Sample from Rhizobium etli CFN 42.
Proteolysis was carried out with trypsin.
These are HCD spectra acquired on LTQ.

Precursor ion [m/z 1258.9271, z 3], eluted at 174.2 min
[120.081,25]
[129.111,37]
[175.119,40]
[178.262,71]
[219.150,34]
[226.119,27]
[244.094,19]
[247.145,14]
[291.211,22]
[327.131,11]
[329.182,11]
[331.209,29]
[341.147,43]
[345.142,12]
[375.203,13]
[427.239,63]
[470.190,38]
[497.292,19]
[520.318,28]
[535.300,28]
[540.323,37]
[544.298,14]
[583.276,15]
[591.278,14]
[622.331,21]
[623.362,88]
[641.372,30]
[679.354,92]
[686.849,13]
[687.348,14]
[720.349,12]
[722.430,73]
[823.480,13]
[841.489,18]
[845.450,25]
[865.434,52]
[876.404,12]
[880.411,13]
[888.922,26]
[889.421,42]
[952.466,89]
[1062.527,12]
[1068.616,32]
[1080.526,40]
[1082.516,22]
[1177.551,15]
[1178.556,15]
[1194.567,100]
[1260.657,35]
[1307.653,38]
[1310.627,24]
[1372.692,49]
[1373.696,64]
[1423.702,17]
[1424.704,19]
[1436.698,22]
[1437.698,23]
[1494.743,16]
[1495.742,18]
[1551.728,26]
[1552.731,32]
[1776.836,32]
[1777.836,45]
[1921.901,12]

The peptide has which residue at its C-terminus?
Arginine (R)

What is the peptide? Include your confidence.
FVQDTPWAHLDIAGTAMGSPQDEINQSWGSGFGVR 99%

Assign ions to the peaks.
Imm-F	120.081
y1	175.119
a2	219.150
internal PQ	226.119
internal QD	244.094
b2	247.145
internal QDT-H2O	327.131
y3	331.209
internal PQD	341.147
internal QDT	345.142
b3	375.203
internal PQDE	470.190
y5	535.300
internal PQDEI	583.276
b5	591.278
y6	622.331
y7	679.354
internal PWAHLD	720.349
y8	865.434
y16-NH3++	880.411
y16++	888.922
y16++ isotope	889.421
y9	952.466
y10	1080.526
b9	1082.516
y11-NH3	1177.551
b10-NH3	1178.556
y11	1194.567
y12	1307.653
b11	1310.627
b12	1423.702
b12 isotope	1424.704
y13	1436.698
y13 isotope	1437.698
b13	1494.743
b13 isotope	1495.742
y16	1776.836
y16 isotope	1777.836

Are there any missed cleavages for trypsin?
No.

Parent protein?
Probable cytosol aminopeptidase (pepA, Q2KA77), residues 450 to 484.

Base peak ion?
mz=1194.567; ion=y11; description=the last 11 residues (NQSWGSGFGVR), charge 1+